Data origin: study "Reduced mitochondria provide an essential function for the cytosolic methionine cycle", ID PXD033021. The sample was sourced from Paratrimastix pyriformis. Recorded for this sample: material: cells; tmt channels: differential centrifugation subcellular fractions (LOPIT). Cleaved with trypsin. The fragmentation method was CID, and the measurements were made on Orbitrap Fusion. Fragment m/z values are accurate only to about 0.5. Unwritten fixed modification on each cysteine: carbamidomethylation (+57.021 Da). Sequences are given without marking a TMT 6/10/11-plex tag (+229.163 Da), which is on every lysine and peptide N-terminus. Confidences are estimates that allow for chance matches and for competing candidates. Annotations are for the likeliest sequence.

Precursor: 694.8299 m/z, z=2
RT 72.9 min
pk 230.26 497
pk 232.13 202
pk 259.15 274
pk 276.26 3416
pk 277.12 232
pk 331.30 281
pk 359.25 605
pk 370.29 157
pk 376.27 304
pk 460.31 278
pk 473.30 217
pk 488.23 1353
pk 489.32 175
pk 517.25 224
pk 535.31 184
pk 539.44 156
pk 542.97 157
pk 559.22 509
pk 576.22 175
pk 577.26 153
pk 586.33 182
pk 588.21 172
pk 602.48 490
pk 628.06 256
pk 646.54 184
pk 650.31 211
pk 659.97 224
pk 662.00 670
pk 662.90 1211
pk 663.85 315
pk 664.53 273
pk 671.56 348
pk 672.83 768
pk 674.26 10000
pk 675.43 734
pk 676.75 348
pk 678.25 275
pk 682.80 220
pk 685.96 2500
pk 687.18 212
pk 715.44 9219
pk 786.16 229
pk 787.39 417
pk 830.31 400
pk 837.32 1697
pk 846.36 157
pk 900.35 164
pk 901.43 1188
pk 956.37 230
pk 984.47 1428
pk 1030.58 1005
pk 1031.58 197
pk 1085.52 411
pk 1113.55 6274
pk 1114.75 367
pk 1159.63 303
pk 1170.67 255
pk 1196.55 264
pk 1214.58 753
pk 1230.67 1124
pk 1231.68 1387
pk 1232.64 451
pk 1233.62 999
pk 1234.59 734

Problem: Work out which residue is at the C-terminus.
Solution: Arginine, symbol R.

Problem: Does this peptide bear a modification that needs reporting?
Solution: No, nothing to report.

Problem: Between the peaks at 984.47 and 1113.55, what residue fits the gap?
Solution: With a residue mass of 129.04, glutamate (E) matches the gap of 129.08.

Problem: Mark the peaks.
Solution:
- y2+, 276.26
- y5+, 715.44
- y6+, 830.31
- y7+, 901.43
- y8+, 1030.58
- b1+, 359.25
- b2+, 488.23
- b3+, 559.22
- b4+, 674.26
- b5+, 837.32
- b6+, 984.47
- b7+, 1113.55
- b8+, 1214.58
- y2-NH3+, 259.15
- b8-H2O+, 1196.55
- a1+, 331.30
- a2+, 460.31
- a7+, 1085.52
- precursor-H2O++, 685.96
- b2+ 13C, 489.32
- b4+ 13C, 675.43
- y8+ 13C, 1031.58
- b7+ 13C, 1114.75

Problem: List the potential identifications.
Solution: EEADYFETR (0.99)